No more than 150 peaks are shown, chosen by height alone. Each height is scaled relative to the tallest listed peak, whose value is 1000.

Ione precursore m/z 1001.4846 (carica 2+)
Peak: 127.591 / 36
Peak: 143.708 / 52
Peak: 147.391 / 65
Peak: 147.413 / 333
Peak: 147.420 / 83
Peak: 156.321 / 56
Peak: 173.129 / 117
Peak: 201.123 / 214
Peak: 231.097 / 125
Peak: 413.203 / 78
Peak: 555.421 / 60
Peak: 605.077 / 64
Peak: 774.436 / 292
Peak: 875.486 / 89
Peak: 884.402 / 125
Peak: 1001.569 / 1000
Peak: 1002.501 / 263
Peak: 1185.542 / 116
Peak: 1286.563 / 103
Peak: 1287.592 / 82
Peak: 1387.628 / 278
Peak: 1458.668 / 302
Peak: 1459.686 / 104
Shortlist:
#1 TVTEIATTSDVHDDQLEK - strong
PTMs: none
Monoisotopic mass: 2000.9538 Da
Backbone bonds with an ion: 6 of 17
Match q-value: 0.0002
Taxon: Trichoplusia ni
Neutral mass: 2000.955 Da
Annotation: 884.402 [y7+]; 1185.542 [y10+]; 1286.563 [y11+]; 1387.628 [y12+]; 1458.668 [y13+]; 201.123 [b2+]; 413.203 [b4-H2O+]; 173.129 [a2+]; 231.097 [internal TE]

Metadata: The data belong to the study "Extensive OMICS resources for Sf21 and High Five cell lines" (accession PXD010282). Species listed for the study: Spodoptera frugiperda and Trichoplusia ni. The sample: strain: High Five; material: cells; extract: tryptic peptides, high pH reversed-phase prefractionated; method: MaxQuant Andromeda peak list, HCD FTMS. Cleavage enzyme: trypsin. Charge deconvolution was applied to those fragments whose charge was readable.